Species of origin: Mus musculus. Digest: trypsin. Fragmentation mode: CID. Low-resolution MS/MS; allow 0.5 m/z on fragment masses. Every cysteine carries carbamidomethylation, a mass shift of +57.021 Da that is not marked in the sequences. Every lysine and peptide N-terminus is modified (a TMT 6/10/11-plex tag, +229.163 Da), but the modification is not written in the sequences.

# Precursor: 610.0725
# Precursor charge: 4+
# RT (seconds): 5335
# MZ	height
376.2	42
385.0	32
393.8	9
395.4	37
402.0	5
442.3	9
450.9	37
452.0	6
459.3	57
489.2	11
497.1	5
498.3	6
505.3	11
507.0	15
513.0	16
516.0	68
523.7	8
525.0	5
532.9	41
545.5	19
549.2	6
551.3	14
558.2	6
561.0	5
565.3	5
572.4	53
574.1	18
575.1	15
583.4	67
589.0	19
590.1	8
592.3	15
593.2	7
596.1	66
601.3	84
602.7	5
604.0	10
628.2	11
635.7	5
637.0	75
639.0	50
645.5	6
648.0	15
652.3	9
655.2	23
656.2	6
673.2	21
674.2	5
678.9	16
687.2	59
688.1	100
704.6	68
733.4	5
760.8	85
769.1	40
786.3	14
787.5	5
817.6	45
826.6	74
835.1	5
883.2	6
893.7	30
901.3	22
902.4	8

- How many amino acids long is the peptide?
  A total of 17 residues.

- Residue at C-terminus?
  Lysine (K).

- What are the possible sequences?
  GDSPSIDYTELLQHFEK, 99%

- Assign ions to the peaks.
  376.2 y1+, 402.0 b2+, 459.3 y5++, 489.2 b3+, 505.3 y2+, 513.0 y10+++, 532.9 b8++, 551.3 y11+++, 572.4 y7++, 574.1 b9-H2O++, 583.4 b9++, 589.0 y12+++, 637.0 y8++, 648.0 b10++, 652.3 y3+, 655.2 b5-H2O+, 656.2 b5-H2O+ M+1, 673.2 b5+, 674.2 b5+ M+1, 687.2 y9++, 704.6 b11++, 760.8 b12++, 769.1 y10++, 786.3 b6+, 787.5 b6+ M+1, 826.6 y11++, 893.7 b14++, 901.3 b7+, 902.4 b7+ M+1

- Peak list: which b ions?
  b2, b3, b5, b6, b7, b8, b9, b10, b11, b12 and b14.

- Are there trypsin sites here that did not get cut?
  Zero missed sites.

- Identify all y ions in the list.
  y1, y2, y3, y5, y7, y8, y9, y10, y11 and y12.